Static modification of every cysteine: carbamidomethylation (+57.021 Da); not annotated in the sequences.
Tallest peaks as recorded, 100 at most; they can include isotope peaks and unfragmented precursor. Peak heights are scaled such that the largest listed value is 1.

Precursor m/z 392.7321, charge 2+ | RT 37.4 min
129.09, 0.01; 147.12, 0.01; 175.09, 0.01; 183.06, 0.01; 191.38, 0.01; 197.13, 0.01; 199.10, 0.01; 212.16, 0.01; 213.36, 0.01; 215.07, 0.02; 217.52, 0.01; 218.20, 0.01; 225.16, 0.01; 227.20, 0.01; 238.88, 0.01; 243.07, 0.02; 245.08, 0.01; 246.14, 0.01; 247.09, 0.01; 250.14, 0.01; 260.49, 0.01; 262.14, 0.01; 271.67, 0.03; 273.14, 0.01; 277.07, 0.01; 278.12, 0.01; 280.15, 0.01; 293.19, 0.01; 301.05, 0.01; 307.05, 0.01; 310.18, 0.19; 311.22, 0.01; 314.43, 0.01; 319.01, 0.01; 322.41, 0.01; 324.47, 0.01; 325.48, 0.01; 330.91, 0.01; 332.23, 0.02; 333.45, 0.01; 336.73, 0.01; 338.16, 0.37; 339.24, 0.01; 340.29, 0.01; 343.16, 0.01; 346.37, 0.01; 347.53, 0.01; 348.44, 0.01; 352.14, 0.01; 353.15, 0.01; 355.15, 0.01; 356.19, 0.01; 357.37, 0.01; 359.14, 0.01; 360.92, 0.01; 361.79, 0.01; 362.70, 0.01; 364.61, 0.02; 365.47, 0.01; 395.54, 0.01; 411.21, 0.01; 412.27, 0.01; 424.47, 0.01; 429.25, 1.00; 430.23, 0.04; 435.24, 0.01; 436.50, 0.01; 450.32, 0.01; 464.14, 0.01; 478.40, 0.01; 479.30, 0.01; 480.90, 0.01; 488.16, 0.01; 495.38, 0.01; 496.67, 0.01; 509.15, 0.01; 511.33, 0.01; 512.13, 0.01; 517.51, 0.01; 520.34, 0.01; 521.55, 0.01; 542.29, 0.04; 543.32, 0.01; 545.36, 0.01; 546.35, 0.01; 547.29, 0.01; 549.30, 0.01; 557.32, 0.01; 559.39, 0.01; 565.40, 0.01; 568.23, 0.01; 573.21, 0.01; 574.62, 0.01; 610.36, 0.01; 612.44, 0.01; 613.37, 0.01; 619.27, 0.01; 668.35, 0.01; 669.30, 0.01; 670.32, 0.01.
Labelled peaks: {"429.25": "y4", "338.16": "b3-H2O", "430.23": "y4 iso1", "542.29": "y5", "271.67": "y5++", "543.32": "y5 iso1"}
Leading candidate: ELIPNAK (prob. 0.98)
Modifications: none; Molecular formula: C35H61N9O11; Matched intensity: 73%; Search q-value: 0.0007; Protein match: Acetate kinase (ackA, Q600F0); Residues: 135-141; Taxon: Mesomycoplasma hyopneumoniae

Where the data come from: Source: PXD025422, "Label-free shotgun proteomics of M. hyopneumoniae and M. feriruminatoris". Organisms in this study: Mesomycoplasma hyopneumoniae 232 and Mycoplasma feriruminatoris. Conditions of this sample: strain: 232; material: cells; medium: Hayflick medium without glucose with 0.5% sodium pyruvate; time: 48 h growth. Peptides were produced with trypsin as the protease. Tandem mass spectra were obtained on LTQ Orbitrap Velos by means of CID fragmentation. Fragment m/z values are accurate only to about 0.5.